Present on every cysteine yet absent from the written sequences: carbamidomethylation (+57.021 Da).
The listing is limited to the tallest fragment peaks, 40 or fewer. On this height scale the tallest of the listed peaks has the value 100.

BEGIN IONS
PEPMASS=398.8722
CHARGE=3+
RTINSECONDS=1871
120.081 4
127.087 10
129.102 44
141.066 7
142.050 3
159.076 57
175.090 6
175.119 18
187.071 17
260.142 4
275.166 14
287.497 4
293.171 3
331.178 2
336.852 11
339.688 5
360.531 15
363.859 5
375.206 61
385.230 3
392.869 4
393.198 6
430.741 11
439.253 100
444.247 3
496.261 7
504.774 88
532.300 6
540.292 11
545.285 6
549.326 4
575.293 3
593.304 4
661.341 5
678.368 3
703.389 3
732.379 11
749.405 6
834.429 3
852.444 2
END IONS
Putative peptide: DAMKAEFARR
Confidence: almost certain, 99%
Modifications: none
Molecular formula: C50H83N17O15S
Calculated monoisotopic mass: 1193.5975 Da
Share of listed intensity explained: 82%
Bond coverage: 7 of 9
Source protein: Protein enabled (LOC113505047, A0A7E5WRE6)
Protein positions: 538-547
Organism: Trichoplusia ni
Observed mass: 1193.595 Da
Identified fragments:
  120.081 immonium F
  159.076 a2
  175.119 y1
  187.071 b2
  260.142 int(MK)
  275.166 y4++
  293.171 y7+++
  331.178 y5-NH3++
  336.852 y8+++
  339.688 y5++
  360.531 y9+++
  375.206 y6++
  385.230 y3-NH3
  392.869 precursor-H2O+++
  393.198 precursor-NH3+++
  430.741 y7-NH3++
  439.253 y7++
  496.261 y8-NH3++
  504.774 y8++
  532.300 y4-NH3
  540.292 y9++
  549.326 y4
  661.341 y5-NH3
  678.368 y5
  732.379 y6-NH3
  749.405 y6

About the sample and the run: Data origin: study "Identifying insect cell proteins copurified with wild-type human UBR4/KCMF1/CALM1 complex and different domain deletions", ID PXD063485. The sample material stems from Trichoplusia ni. Experimental condition: strain: High Five cells; material: purified recombinant human UBR4/KCMF1/CALM1 complex with copurified insect proteins; extract: HisTrap affinity and size-exclusion purification. Protease: Asp-N. Run on Orbitrap Exploris 480, fragmented with HCD.